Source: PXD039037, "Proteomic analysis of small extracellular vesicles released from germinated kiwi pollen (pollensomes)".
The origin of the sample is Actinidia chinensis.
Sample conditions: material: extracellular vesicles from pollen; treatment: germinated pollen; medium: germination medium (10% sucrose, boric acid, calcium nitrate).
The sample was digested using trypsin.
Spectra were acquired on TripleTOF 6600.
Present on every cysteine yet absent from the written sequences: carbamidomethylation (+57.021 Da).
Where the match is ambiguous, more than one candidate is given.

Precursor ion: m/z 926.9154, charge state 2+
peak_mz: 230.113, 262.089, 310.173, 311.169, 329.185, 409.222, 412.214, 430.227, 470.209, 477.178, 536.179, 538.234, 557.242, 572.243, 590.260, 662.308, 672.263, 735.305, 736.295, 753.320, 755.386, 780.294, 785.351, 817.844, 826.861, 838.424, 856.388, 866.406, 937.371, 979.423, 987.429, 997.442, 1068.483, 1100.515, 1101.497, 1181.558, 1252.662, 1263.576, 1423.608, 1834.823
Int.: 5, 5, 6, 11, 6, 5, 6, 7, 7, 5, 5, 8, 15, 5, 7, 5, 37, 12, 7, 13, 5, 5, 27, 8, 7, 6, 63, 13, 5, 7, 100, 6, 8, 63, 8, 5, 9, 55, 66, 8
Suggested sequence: LSQTCYLMALDSCYK
Match confidence: confident
Calculated mass: 1851.8205 Da
Bond coverage: 12 of 14
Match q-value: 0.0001
Residues whose order the peaks leave open: L1-S2, Y14-K15
Fragment ions: 987.429 is y8+, 1423.608 is y11+, 856.388 is y7+, 1100.515 is y9+, 1263.576 is y10+, 672.263 is y5+, 785.351 is y6+, 557.242 is y4+, 866.406 is b7+, 753.320 is b6+, 735.305 is b6-H2O+, 311.169 is b3-H2O+, 1068.483 is b9+, 538.234 is int. TCYL, 817.844 is y13-H2O++, 430.227 is b4+, 470.209 is y3+, 590.260 is b5+, 736.295 is b6-NH3+, 826.861 is y13++, 979.423 is b8-H2O+, 412.214 is b4-H2O+, 310.173 is y2+, 329.185 is b3+, 997.442 is b8+, 230.113 is int. QT, 477.178 is int. SQTC, 572.243 is b5-H2O+, 1181.558 is b10+